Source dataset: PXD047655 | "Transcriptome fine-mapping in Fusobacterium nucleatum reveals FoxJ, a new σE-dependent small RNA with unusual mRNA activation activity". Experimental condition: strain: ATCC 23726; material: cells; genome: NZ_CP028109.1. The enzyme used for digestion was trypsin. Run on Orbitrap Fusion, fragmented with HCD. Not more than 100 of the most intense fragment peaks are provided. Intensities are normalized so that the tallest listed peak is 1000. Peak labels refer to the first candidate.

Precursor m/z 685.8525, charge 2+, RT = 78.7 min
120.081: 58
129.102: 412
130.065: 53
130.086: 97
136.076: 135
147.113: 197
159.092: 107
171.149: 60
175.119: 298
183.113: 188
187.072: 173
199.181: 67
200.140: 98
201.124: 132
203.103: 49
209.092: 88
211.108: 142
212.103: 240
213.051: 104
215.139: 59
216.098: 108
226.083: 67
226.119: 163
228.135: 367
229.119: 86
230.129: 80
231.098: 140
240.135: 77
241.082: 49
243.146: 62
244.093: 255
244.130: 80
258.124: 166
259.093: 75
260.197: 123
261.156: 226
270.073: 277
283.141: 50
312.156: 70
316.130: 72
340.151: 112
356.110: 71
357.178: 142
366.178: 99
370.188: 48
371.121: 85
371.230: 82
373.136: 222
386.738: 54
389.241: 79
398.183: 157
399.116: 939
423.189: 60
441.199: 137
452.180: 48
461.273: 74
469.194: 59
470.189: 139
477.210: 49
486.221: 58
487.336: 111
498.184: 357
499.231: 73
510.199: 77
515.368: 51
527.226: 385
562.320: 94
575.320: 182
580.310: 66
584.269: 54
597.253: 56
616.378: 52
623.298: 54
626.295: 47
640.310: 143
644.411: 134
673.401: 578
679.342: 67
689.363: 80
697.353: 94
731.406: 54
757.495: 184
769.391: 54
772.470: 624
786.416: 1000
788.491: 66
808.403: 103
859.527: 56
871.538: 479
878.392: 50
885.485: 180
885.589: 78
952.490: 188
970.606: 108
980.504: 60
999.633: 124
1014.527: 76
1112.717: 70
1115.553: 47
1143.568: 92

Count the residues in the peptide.
Its length is 11 residues.

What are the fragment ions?
y(1)-H2O	129.102
y(1)-NH3	130.086
y(1)	147.113
immonium W	159.092
a(2)	200.140
b(2)-NH3	211.108
b(2)	228.135
y(2)	260.197
b(3)-NH3	340.151
b(3)	357.178
y(3)-H2O	371.230
int(NEE)	373.136
y(3)	389.241
int(PNW)	398.183
b(4)-NH3	469.194
b(4)	486.221
int(PNWE)	527.226
y(4)	575.320
int(PNWEL)	640.310
y(5)	689.363
y(6)-NH3	769.391
y(6)	786.416
y(7)	885.485
y(8)	1014.527
y(9)	1143.568

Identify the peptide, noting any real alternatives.
INEEVPNWELK, 0.99

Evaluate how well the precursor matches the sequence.
Computed m/z 685.8512, giving +1.9 ppm error.